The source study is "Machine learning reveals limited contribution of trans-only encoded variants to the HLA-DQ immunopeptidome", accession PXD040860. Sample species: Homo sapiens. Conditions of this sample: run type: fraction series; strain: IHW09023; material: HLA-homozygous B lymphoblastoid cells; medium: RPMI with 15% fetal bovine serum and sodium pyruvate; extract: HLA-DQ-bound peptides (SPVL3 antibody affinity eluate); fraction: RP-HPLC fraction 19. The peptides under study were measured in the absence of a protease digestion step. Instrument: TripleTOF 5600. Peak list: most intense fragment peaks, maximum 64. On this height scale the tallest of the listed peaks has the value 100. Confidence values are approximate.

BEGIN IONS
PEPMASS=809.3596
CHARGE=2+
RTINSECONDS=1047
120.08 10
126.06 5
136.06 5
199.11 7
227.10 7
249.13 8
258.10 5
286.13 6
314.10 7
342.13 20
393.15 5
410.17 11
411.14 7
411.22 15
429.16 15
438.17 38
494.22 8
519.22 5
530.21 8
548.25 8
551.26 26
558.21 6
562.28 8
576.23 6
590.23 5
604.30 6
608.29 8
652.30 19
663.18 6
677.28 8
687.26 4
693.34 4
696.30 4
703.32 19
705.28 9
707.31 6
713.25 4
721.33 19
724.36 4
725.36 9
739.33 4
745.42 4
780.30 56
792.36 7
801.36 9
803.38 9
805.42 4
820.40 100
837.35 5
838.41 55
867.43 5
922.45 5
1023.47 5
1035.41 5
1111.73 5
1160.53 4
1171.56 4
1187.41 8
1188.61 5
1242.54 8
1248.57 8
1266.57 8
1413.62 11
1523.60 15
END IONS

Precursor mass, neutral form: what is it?
It comes to 1616.705 Da, via (m/z − 1.00728) × 2.

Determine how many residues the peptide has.
Number of residues: 15.

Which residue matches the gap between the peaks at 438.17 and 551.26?
Observed 113.09, residue mass 113.08, matched to leucine or isoleucine (L/I).

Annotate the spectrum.
780.30  y7
438.17  b4
551.26  b5
652.30  b6
739.33  b7
838.41  b8
1266.57  b12
1413.62  b13
707.31  b13^2+
721.33  b7-H2O
820.40  b8-H2O
1248.57  b12-H2O
410.17  a4
342.13  int. PED
429.16  int. PEDS
576.23  int. PEDSF
120.08  Imm-F

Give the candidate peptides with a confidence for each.
1) DANHITSVPEDSFEG: 0.99

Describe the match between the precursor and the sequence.
m/z (calc) = 809.3550; error = +5.7 ppm.